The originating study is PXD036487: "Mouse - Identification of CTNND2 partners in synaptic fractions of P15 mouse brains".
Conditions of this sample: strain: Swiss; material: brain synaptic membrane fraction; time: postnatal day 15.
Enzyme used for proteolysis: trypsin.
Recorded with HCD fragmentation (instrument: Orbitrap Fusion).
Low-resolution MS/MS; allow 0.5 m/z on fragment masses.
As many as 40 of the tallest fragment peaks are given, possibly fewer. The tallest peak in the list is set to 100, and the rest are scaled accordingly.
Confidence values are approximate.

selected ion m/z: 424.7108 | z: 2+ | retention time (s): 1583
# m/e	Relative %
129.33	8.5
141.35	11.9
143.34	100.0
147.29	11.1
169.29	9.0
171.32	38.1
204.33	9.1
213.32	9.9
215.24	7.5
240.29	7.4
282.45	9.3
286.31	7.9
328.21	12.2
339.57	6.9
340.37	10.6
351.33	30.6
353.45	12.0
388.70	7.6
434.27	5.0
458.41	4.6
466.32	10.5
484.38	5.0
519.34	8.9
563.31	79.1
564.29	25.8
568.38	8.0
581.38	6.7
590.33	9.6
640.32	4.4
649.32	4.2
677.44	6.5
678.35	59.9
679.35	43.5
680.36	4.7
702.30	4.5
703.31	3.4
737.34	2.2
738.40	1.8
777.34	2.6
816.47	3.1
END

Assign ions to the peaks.
129.33 -> y1-H2O; 143.34 -> a2; 147.29 -> y1; 171.32 -> b2; 204.33 -> y2; 282.45 -> y5 2+; 286.31 -> b3; 351.33 -> y3; 466.32 -> y4; 563.31 -> y5; 564.29 -> y5 isotope; 678.35 -> y6; 702.30 -> b7; 777.34 -> y7

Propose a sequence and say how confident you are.
AVDPDFGK (firm, 99%)

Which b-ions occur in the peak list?
b2, b3 and b7.

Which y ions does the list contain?
y1, y2, y3, y4, y5, y6 and y7.

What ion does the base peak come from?
m/z 143.34, ion a2, the first 2 residues (AV), charge 1+, minus CO.